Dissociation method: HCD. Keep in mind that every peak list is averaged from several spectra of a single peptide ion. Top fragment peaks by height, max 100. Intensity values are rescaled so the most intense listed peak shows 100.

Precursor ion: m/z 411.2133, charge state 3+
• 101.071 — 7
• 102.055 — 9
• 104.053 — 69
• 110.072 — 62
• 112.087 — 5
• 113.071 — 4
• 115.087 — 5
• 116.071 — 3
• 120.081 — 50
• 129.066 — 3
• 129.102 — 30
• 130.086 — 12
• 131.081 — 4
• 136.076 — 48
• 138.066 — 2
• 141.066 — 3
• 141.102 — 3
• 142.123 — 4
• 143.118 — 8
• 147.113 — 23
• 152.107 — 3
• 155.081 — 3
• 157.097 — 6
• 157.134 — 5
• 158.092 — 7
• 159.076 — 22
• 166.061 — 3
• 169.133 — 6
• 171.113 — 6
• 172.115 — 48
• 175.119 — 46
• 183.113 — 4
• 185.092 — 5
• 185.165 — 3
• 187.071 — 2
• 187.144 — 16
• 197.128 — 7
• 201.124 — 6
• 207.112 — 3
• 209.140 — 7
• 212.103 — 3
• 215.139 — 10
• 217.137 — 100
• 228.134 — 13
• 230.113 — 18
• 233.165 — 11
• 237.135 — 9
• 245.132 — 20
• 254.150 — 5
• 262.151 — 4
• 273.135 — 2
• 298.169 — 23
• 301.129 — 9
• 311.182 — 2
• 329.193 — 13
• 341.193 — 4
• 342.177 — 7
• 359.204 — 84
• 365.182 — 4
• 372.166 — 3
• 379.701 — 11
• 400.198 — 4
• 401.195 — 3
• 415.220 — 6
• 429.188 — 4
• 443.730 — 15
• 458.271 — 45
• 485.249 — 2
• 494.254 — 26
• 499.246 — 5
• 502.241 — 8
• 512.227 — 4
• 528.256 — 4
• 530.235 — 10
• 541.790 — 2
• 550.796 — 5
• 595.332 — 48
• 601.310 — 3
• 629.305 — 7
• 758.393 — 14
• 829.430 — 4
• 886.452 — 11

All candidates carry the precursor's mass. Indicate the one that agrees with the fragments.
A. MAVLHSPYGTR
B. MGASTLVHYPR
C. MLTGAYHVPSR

C: MLTGAYHVPSR. Ion types: b and y; matched: 2 for A, 2 for B and 15 for C.

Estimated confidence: confident, 99%
Fragment annotation:
101.071,GA-28 internal
104.053,Imm-M
110.072,Imm-H
112.087,Imm-R-17
129.066,GA internal
131.081,TG-28 internal
136.076,Imm-Y
141.066,TG-18 internal
157.097,PS-28 internal
158.092,y1-17
159.076,TG internal
169.133,VP-28 internal
175.119,y1
185.092,PS internal
187.144,LT-28 internal
197.128,VP internal
209.140,HV-28 internal
212.103,TGA-18 internal
215.139,LT internal
217.137,a2
230.113,TGA internal
237.135,HV internal
245.132,b2
262.151,y2
273.135,YH-28 internal
298.169,y5(2+)
301.129,YH internal
341.193,y3-18
342.177,y3-17
359.204,y3
372.166,AYH internal
379.701,y6(2+)
400.198,YHV internal
415.220,y7(2+)
429.188,GAYH internal
443.730,y8(2+)
458.271,y4
485.249,y9-18(2+)
494.254,y9(2+)
541.790,y10-18(2+)
550.796,y10(2+)
595.332,y5
758.393,y6
829.430,y7
886.452,y8